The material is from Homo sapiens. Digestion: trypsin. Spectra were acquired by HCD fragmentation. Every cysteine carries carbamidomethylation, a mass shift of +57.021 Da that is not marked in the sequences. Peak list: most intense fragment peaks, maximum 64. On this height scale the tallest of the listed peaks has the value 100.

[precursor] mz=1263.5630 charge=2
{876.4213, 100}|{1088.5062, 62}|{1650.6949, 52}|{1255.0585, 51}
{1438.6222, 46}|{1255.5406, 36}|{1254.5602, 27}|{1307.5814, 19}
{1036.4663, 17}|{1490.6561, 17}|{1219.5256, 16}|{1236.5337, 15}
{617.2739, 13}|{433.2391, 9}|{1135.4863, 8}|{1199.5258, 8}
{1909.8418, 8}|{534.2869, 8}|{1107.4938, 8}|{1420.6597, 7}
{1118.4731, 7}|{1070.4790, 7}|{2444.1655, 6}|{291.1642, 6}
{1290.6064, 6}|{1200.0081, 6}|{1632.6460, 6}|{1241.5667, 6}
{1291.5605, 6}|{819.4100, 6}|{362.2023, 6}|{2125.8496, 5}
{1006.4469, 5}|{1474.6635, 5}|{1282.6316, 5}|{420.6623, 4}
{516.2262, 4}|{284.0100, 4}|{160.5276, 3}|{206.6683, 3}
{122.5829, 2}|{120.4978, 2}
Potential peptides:
* KEEETPNHAAEAMPDGPGMTAASGK: 99%
Matched intensity: 81%
Bonds covered: 15 of 24
Protein match: Protein ripply2 (RIPPLY2, Q5TAB7)
Taxon: Homo sapiens
Neutral mass: 2525.111 Da
Residues whose order the peaks leave open: P6-A9, P14-D15, P17-M19, S23-K25
Fragment ions:
ion	m/z
y3	291.16
y4	362.20
y5	433.24
b4	516.23
y6	534.29
b5	617.27
y9	819.41
y10	876.42
b9	1036.47
y22²⁺	1070.48
y12	1088.51
b10	1107.49
b22²⁺	1118.47
y24²⁺	1199.53
y13	1219.53
b11	1236.53
p-H2O²⁺	1254.56
p-NH3²⁺	1255.06
y14	1290.61
b12	1307.58
b13	1438.62
y16	1490.66
b15	1650.69
y20	1909.84